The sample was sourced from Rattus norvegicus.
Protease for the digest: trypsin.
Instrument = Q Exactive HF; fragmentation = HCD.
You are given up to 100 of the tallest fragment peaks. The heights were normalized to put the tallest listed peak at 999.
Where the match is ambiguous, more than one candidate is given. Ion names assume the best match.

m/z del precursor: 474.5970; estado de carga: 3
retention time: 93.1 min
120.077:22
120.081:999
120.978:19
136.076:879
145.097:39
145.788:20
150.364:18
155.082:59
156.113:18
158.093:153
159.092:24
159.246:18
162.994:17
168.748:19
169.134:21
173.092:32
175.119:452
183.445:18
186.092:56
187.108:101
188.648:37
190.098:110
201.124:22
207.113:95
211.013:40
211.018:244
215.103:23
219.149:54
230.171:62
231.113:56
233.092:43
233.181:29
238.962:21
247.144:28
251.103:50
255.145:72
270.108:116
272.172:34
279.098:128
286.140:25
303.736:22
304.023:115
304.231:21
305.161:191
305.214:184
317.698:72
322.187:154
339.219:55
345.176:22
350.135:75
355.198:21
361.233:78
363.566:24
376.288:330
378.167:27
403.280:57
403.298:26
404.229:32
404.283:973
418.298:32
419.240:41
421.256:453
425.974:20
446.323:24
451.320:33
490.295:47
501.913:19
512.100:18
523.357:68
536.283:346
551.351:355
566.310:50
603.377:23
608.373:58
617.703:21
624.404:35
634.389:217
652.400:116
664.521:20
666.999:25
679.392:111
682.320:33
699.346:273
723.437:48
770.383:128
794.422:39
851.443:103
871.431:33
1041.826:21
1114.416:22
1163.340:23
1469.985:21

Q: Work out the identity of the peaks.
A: 175.119 = y1, 322.187 = y2, 421.256 = y3, 536.283 = y4, 699.346 = y5, 770.383 = y6, 871.431 = y7, 404.283 = b1, 551.351 = b2, 652.400 = b3, 723.437 = b4, 158.093 = y1-NH3, 305.161 = y2-NH3, 404.229 = y3-NH3, 682.320 = y5-NH3, 634.389 = b3-H2O, 376.288 = a1, 523.357 = a2, 624.404 = a3, 145.097 = internal TA-CO, 155.082 = internal TA-H2O, 173.092 = internal TA, 187.108 = internal DV-CO, 215.103 = internal DV, 219.149 = internal VF-CO, 247.144 = internal VF, 251.103 = internal YD-CO, 279.098 = internal YD, 350.135 = internal AYD, 378.167 = internal YDV, 120.081 = immonium F, 136.076 = immonium Y, 305.214 = tag ion

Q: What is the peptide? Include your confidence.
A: [TMTpro]-VFTAYDVFR
Certainty: 99%

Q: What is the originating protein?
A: Alpha-tocopherol transfer protein (Ttpa, P41034), residues 126 to 134.